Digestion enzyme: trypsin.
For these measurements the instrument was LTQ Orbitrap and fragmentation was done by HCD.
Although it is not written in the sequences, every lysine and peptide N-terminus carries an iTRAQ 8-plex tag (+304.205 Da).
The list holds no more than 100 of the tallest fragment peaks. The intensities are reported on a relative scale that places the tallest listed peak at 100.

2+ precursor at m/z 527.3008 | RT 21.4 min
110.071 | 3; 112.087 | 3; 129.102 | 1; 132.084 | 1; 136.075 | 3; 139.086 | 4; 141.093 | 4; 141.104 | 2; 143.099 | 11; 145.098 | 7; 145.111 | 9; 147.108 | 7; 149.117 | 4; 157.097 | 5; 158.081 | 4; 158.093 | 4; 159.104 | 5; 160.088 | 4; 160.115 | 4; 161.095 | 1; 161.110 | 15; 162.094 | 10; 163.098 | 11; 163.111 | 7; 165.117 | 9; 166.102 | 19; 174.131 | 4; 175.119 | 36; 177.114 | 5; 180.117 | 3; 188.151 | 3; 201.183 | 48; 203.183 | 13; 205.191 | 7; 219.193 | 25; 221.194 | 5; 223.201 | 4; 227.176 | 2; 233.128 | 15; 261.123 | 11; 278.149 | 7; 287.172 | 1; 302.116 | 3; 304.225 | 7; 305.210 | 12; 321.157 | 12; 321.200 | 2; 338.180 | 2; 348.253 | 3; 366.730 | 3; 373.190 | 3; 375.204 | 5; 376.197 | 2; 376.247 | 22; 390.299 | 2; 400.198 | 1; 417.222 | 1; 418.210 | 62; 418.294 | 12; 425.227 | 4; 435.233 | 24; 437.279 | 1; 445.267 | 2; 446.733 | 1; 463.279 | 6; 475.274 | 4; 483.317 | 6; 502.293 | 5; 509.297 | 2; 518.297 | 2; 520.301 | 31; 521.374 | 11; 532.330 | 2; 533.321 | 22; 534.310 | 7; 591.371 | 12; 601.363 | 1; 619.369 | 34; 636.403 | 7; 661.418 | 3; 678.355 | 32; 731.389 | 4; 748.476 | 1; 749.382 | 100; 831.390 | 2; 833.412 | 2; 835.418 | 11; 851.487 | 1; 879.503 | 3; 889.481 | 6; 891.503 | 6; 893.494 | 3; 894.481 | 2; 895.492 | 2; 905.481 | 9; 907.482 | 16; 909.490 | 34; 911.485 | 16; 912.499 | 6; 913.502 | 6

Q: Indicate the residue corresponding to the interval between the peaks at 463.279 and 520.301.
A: The distance between the peaks is 57.022, which fits the residue mass of glycine (G), 57.021.

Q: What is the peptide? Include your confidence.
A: ASGVPYR
Confidence: 0.99
Not ruled out: none close

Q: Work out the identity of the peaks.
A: [(418.210, "y3-NH3"), (175.119, "y1"), (619.369, "b4"), (678.355, "y6"), (520.301, "b3"), (435.233, "y3"), (376.247, "b1"), (591.371, "a4"), (321.157, "y2-NH3"), (305.210, "whole tag"), (463.279, "b2"), (502.293, "b3-H2O"), (158.093, "y1-NH3"), (112.087, "immonium R-NH3"), (348.253, "a1"), (136.075, "immonium Y"), (518.297, "precursor-H2O++"), (338.180, "y2"), (445.267, "b2-H2O"), (601.363, "b4-H2O"), (417.222, "y3-H2O")]

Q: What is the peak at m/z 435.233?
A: m/z: 435.233 | Ion: y3 | Description: the last 3 residues (PYR), charge 1+